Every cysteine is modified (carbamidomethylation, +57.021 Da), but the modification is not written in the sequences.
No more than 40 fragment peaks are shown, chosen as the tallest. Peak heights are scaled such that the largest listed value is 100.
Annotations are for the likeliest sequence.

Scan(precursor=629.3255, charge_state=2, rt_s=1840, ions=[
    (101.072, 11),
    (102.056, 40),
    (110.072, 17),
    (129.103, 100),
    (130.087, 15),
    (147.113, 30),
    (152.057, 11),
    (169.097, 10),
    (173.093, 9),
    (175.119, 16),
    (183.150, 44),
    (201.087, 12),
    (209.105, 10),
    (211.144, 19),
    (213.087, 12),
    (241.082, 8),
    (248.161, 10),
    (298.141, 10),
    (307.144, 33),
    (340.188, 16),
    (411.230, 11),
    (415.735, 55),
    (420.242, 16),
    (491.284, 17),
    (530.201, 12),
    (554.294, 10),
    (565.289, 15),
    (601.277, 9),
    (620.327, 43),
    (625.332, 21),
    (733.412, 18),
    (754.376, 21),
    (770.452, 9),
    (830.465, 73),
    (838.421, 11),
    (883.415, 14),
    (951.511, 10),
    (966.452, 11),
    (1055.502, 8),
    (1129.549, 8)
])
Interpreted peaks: 147.113 = y1 +K, 307.144 = y2 +C, 1129.549 = y9, 838.421 = b7, 951.511 = b8 +L, 129.103 = y1-H2O, 130.087 = y1-NH3, 1055.502 = y8-NH3, 169.097 = b2-NH3, 298.141 = b3-NH3, 620.327 = precursor-H2O 2+, 102.056 = immonium E, 110.072 = immonium H
Possible identities:
  KGEICHLLCK, 0.85
Modified residues: only the fixed ones | Chemical formula: C53H92N16O15S2 | Bond coverage: 4 of 9 | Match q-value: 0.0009 | Protein: Peptidyl-prolyl cis-trans isomerase FKBP5 (FKBP5, Q13451) | Residues: 99-108 | Species: Homo sapiens | Observed mass: 1256.636 Da

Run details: Origin (species): Homo sapiens. Conditions of this sample: treatment: vehicle (DMSO); time: 7 h; method: label-free. Digestion of the proteins employed trypsin. For these spectra the fragmentation method was HCD.